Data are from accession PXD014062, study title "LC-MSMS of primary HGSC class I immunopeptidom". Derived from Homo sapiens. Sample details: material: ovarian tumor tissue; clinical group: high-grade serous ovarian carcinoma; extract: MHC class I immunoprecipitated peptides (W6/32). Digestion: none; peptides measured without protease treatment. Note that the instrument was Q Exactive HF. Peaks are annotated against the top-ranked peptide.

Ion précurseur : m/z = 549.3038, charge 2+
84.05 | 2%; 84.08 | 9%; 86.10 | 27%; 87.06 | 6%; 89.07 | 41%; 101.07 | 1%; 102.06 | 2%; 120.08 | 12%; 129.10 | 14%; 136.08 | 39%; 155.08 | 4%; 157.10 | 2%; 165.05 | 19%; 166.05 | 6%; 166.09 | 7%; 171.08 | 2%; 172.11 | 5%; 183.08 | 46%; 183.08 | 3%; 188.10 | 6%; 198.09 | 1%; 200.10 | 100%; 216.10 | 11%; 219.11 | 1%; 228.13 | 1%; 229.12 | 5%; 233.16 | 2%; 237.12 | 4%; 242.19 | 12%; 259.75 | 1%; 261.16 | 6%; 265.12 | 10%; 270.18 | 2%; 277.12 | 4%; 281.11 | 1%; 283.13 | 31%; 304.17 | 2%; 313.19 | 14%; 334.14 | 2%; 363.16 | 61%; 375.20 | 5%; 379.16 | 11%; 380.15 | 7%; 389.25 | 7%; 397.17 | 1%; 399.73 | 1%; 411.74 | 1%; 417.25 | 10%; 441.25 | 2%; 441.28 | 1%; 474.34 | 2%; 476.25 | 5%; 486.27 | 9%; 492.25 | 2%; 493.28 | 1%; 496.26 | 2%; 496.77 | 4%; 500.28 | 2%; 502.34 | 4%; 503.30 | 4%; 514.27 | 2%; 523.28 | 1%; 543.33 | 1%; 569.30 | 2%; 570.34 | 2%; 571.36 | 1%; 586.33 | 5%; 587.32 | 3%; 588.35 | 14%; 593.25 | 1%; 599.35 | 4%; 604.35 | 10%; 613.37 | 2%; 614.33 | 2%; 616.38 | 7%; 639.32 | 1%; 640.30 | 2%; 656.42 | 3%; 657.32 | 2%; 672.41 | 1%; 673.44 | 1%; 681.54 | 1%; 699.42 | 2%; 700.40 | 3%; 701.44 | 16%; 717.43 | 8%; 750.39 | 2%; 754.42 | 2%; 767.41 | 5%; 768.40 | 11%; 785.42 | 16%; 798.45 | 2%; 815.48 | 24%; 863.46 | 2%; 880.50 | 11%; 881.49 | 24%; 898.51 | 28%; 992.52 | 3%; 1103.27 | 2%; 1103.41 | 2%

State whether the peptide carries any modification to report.
None to report.

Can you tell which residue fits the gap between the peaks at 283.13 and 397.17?
Difference 114.04, in line with asparagine (N) (residue mass 114.04).

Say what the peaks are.
283.13,y2 +TY
397.17,y3 +N
657.32,y5 +FL
785.42,y6 +K
898.51,y7 +I
200.10,b2 +AQ
313.19,b3 +I
441.28,b4 +K
588.35,b5 +F
701.44,b6 +L
815.48,b7 +N
265.12,y2-H2O
379.16,y3-H2O
380.15,y3-NH3
492.25,y4-H2O
639.32,y5-H2O
640.30,y5-NH3
767.41,y6-H2O
768.40,y6-NH3
880.50,y7-H2O
183.08,b2-NH3
570.34,b5-H2O
798.45,b7-NH3
399.73,b7-NH3++
172.11,a2
673.44,a6
188.10,int. NT-CO
198.09,int. NT-H2O
216.10,int. NT
228.13,int. LN
233.16,int. FL-CO
242.19,int. IK
261.16,int. FL
375.20,int. FLN
389.25,int. IKF
476.25,int. FLNT
502.34,int. IKFL
503.30,int. KFLN
84.05,Q-NH3 immonium
84.08,K-NH3 immonium
86.10,L/I immonium
87.06,N immonium
101.07,Q immonium
120.08,F immonium
136.08,Y immonium

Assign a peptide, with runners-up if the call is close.
- AQIKFLNTY	99%

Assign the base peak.
Assignment for m/z 200.10: b2, i.e. the first 2 residues (AQ), charge 1+.

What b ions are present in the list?
b2, b3, b4, b5, b6 and b7.

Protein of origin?
Paraneoplastic antigen Ma1 (PNMA1, Q8ND90), residues 246 to 254.